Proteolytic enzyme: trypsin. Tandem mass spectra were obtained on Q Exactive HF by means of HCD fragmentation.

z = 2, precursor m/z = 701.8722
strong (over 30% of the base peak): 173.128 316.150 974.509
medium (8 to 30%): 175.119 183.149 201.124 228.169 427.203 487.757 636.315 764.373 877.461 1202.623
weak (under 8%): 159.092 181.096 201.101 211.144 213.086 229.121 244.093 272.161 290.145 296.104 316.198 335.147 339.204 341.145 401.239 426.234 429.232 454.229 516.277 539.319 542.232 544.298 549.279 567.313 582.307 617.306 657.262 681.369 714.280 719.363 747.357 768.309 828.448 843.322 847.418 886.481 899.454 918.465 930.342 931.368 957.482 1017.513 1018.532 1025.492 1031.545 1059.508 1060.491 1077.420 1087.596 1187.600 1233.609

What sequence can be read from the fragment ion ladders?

With a charge of 2+, the precursor at m/z 701.8722 amounts to 1401.730 Da as a neutral molecule.

Here is the y series, read from the C-terminus and starting from water plus a proton (19.018):
y1 175.119: +156.101 = R
y2 335.147: +160.028 = C(+57.02)
y4 549.279: +214.132 = maybe L/I + T; order not shown
y5 636.315: +87.036 = S
y6 764.373: +128.058 = Q
y7 877.461: +113.088 = L/I
y8 974.509: +97.048 = P
y9 1087.596: +113.087 = L/I
y10 1202.623: +115.027 = D
Remainder from the last y ion to MH+: 200.11 = maybe L/I + S, or T + V; order not shown

We read the b series from the N-terminus, starting from a proton (1.007):
b2 201.124: +200.117 = maybe L/I + S, or T + V; order not shown
b3 316.150: +115.026 = D
b4 429.232: +113.082 = L/I

The steps fix {200.117}DLPLQS{214.132}C[Carbamidomethyl]R, where a mass stands for residues that they leave open. Read L as L or I.

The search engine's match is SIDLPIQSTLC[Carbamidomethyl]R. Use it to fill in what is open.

200.117: SI, 200.116 by calculation
214.132: TL, 214.132 by calculation
Total: 1401.729 Da calculated, 1401.730 Da from the precursor.

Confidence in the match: 99%
Identified fragments:
y1: 175.12
y2: 335.15
y4: 549.28
y5: 636.32
y6: 764.37
y7: 877.46
y8: 974.51
y8^2+: 487.76
y9: 1087.60
y9^2+: 544.30
y10: 1202.62
b2: 201.12
b3: 316.15
b4: 429.23
y6-NH3: 747.36
y8-NH3: 957.48
a2: 173.13
a4: 401.24
int. LP-CO: 183.15
int. LP: 211.14
int. PIQ: 339.20
int. PIQS: 426.23
Probably mixed in: GISDLAQHYLMR, 2+, precursor 702.36. Ions: y4 582.31, y5 719.36, y7 918.47, y8 1031.55, y10 1233.61